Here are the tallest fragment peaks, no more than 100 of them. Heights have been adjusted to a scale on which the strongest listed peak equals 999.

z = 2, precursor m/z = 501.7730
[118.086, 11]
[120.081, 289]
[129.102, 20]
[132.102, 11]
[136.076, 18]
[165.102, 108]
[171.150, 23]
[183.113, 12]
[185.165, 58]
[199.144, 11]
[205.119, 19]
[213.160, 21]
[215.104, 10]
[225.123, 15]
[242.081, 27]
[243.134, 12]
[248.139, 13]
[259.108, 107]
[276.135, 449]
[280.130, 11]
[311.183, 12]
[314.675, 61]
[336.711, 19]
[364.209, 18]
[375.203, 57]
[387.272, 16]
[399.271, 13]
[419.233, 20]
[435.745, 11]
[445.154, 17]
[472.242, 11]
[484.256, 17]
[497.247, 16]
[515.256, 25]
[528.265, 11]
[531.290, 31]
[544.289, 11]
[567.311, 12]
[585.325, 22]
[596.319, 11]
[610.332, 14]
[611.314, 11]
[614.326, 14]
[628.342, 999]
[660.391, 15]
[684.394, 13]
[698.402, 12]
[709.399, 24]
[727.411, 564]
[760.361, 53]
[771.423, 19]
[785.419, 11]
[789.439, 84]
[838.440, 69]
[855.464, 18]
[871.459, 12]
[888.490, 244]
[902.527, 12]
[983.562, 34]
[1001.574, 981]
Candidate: FQVPGRGEL 0.99
Modified residues: none
Molecular formula: C45H71N13O13
Precursor mass error: +2.0 ppm
Bond coverage: 5 of 8
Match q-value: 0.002
Source protein: TIR domain-containing adapter molecule 1 (TICAM1, Q8IUC6)
Protein's organism: Homo sapiens
Measured neutral mass: 1001.531 Da
Order not fixed by the main ion series: G5-E8
Peak labels: 132.102 is y1, 531.290 is y5, 628.342 is y6, 314.675 is y6^2, 727.411 is y7, 364.209 is y7^2, 855.464 is y8, 276.135 is b2, 375.203 is b3, 243.134 is y2-18, 610.332 is y6-18, 611.314 is y6-17, 709.399 is y7-18, 838.440 is y8-17, 419.233 is y8-18^2, 259.108 is b2-17, 248.139 is a2, 311.183 is PGR internal, 497.247 is PGRGE internal, 120.081 is imm F

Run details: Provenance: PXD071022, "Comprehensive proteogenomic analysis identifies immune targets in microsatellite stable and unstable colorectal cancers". Organism(s): Homo sapiens. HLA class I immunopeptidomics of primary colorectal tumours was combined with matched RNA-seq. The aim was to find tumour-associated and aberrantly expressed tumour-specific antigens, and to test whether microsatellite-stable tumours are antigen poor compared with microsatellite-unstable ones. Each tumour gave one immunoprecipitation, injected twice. Sample conditions: material: primary tumor tissue (colon); clinical group: colorectal adenocarcinoma; extract: HLA class I peptides (W6/32 immunoprecipitation). The spectra come from peptides that were not subjected to protease digestion. What were the spectra measured on? Orbitrap Ascend.